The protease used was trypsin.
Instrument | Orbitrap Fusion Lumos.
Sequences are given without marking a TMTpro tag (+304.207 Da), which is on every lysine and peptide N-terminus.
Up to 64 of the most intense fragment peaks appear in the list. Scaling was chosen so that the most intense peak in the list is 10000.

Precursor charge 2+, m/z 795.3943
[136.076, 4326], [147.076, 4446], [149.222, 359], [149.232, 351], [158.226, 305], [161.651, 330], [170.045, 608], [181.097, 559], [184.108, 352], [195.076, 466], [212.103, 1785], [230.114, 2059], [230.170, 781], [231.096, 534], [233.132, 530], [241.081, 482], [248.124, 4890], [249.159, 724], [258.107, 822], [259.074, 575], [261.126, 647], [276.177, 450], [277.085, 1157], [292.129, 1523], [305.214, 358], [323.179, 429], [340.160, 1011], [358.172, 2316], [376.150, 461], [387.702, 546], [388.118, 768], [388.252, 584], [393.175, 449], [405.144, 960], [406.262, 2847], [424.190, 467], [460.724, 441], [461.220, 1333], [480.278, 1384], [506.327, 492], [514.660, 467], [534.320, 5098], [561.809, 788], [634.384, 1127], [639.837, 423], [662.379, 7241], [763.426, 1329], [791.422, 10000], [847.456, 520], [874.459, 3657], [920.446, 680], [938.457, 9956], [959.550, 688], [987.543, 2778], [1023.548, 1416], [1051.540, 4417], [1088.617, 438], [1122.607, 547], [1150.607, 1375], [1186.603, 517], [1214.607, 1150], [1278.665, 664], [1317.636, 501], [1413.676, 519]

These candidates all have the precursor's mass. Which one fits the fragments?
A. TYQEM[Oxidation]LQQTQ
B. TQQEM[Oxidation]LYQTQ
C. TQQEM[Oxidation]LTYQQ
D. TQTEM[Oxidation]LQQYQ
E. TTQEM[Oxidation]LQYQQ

The answer is B. The number of matched b and y ions is 4 for A, 9 for B, 7 for C, 3 for D and 2 for E.

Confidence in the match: near certain, 99%
Peak identities: 136.076 is imm. Y; 147.076 is y1+; 230.114 is y2-H2O+; 231.096 is y2-NH3+; 233.132 is internal M[Oxidation]L-CO; 248.124 is y2+; 258.107 is internal QE; 259.074 is internal EM[Oxidation]-H2O; 261.126 is internal M[Oxidation]L; 277.085 is internal EM[Oxidation]; 292.129 is internal YQ; 305.214 is whole tag; 358.172 is y3-H2O+; 393.175 is internal YQT; 405.144 is internal QEM[Oxidation]; 406.262 is b1+; 424.190 is internal M[Oxidation]LY; 506.327 is a2+; 534.320 is b2+; 634.384 is a3+; 662.379 is b3+; 763.426 is a4+; 791.422 is b4+; 874.459 is b5-CH4SO+; 920.446 is b5-H2O+; 938.457 is b5+; 987.543 is b6-CH4SO+; 1023.548 is a6+; 1051.540 is b6+; 1150.607 is b7-CH4SO+; 1186.603 is a7+; 1214.607 is b7+; 1278.665 is b8-CH4SO+